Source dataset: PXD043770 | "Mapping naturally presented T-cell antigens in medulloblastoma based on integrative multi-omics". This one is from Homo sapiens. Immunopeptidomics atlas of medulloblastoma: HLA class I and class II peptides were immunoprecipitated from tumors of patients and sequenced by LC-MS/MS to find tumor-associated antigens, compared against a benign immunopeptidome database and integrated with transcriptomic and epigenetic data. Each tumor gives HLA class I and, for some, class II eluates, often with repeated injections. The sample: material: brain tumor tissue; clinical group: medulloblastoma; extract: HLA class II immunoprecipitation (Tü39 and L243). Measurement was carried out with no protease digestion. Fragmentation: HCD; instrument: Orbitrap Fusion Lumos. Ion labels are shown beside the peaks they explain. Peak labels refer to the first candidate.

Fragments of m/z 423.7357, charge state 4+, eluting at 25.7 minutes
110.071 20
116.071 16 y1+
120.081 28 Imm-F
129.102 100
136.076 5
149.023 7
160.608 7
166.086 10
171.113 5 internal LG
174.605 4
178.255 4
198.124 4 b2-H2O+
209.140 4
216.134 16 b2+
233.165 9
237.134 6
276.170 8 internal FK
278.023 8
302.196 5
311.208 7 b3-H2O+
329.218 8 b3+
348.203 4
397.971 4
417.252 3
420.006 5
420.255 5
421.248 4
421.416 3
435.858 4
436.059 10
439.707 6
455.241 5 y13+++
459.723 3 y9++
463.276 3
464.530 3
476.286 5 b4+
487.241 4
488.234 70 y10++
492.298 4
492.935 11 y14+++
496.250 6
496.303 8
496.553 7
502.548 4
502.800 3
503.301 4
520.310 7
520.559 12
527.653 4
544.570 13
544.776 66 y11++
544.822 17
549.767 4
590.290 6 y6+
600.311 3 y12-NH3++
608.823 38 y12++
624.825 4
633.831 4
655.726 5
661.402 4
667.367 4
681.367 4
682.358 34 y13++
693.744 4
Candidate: SKIFKLGGRDSRSGSP (99%)
Error: +1.3 ppm
Share of listed intensity explained: 48%
Backbone bonds with an ion: 8 of 15
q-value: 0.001
Protein match: Myelin basic protein (MBP, P02686)
Residues: 285-300
Protein's organism: Homo sapiens